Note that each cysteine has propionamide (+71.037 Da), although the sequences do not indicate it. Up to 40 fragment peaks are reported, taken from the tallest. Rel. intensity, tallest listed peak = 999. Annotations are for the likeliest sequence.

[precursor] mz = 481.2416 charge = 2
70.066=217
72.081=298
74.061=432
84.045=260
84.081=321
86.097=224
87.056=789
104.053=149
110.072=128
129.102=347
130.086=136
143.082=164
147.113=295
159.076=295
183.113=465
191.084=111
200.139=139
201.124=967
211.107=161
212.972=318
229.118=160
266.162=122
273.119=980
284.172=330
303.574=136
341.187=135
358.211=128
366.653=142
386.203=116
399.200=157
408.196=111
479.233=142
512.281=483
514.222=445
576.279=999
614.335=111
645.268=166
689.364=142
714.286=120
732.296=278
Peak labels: 147.113 [y1 +K], 408.196 [y3 +NM[Oxidation]], 479.233 [y4 +A], 576.279 [y5 +P], 689.364 [y6 +L], 159.076 [b2 +TG], 273.119 [b3 +N], 386.203 [b4 +L], 129.102 [y1-H2O], 130.086 [y1-NH3], 512.281 [y5-CH4SO], 74.061 [a1], 358.211 [a4], 70.066 [imm(P)], 84.081 [imm(K-NH3)], 86.097 [imm(L/I)], 87.056 [imm(N)], 104.053 [imm(M)]
Rank 1: TGNLPANM[Oxidation]K (99%)
Chemical formula: C39H68N12O14S
Calculated mass: 960.4699 Da
Error: -1.3 ppm
Matched intensity: 54%
Bond coverage: 6 of 8
Neutral mass: 960.469 Da

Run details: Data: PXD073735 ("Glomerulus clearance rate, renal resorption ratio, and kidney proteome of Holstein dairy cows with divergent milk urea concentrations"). The sample comes from Bos taurus. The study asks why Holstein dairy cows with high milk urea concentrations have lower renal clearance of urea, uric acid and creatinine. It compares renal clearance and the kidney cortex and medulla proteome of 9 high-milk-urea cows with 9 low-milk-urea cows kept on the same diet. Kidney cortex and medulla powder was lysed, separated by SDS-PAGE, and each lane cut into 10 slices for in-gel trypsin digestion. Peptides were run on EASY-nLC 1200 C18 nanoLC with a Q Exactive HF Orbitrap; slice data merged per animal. The sample: strain: German Holstein; material: kidney cortex and medulla; medium: total mixed ration, 15% crude protein. The digest was prepared with trypsin. Acquisition was done on Q Exactive HF.